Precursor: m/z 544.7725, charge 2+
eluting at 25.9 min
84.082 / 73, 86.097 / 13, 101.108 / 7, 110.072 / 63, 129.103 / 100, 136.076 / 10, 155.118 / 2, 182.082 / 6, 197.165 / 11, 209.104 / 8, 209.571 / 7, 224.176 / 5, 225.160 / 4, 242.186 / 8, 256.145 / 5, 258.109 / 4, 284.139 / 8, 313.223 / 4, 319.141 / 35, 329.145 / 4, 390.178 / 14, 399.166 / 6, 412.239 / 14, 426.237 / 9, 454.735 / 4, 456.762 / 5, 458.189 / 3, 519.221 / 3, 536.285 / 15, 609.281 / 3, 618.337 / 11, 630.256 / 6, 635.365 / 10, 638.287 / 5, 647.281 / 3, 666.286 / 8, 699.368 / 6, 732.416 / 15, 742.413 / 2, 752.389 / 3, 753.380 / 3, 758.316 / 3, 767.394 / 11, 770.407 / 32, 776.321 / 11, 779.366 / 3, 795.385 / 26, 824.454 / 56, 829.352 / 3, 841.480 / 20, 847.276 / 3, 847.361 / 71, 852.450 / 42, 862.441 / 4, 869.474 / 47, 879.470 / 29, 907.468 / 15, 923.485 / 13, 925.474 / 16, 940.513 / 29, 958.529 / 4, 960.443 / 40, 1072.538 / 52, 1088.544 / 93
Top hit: KLAEQEAHY (very strong)
Mods: none
Precursor mass error: +0.6 ppm
Bond coverage: 8 of 8
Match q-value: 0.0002
Protein match: GTPase IMAP family member 4 (GIMAP4, Q9NUV9)
Species: Homo sapiens
Ion assignments:
84.082 / 73 [immonium K-NH3], 86.097 / 13 [immonium L/I], 101.108 / 7 [a(1)], 110.072 / 63 [immonium H], 129.103 / 100 [unassigned], 136.076 / 10 [immonium Y], 155.118 / 2 [unassigned], 182.082 / 6 [y(1)], 197.165 / 11 [unassigned], 209.104 / 8 [unassigned], 209.571 / 7 [unassigned], 224.176 / 5 [b(2)-H2O], 225.160 / 4 [b(2)-NH3], 242.186 / 8 [b(2)], 256.145 / 5 [unassigned], 258.109 / 4 [unassigned], 284.139 / 8 [unassigned], 313.223 / 4 [b(3)], 319.141 / 35 [y(2)], 329.145 / 4 [int. AEQ], 390.178 / 14 [y(3)], 399.166 / 6 [unassigned], 412.239 / 14 [unassigned], 426.237 / 9 [unassigned], 454.735 / 4 [unassigned], 456.762 / 5 [unassigned], 458.189 / 3 [int. AEQE], 519.221 / 3 [y(4)], 536.285 / 15 [unassigned], 609.281 / 3 [unassigned], 618.337 / 11 [unassigned], 630.256 / 6 [y(5)-NH3], 635.365 / 10 [unassigned], 638.287 / 5 [unassigned], 647.281 / 3 [y(5)], 666.286 / 8 [unassigned], 699.368 / 6 [b(6)], 732.416 / 15 [unassigned], 742.413 / 2 [a(7)], 752.389 / 3 [b(7)-H2O], 753.380 / 3 [b(7)-NH3], 758.316 / 3 [y(6)-H2O], 767.394 / 11 [unassigned], 770.407 / 32 [b(7)], 776.321 / 11 [y(6)], 779.366 / 3 [unassigned], 795.385 / 26 [unassigned], 824.454 / 56 [unassigned], 829.352 / 3 [y(7)-H2O], 841.480 / 20 [unassigned], 847.276 / 3 [unassigned], 847.361 / 71 [y(7)], 852.450 / 42 [unassigned], 862.441 / 4 [unassigned], 869.474 / 47 [unassigned], 879.470 / 29 [a(8)], 907.468 / 15 [b(8)], 923.485 / 13 [unassigned], 925.474 / 16 [unassigned], 940.513 / 29 [unassigned], 958.529 / 4 [unassigned], 960.443 / 40 [y(8)], 1072.538 / 52 [unassigned], 1088.544 / 93 [prec]

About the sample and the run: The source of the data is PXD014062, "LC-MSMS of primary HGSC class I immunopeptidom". Derived from Homo sapiens. Recorded for this sample: material: ovarian tumor tissue; clinical group: high-grade serous ovarian carcinoma; extract: MHC class I immunoprecipitated peptides (W6/32). Digestion: none; peptides measured without protease treatment. MS/MS acquired on Q Exactive HF.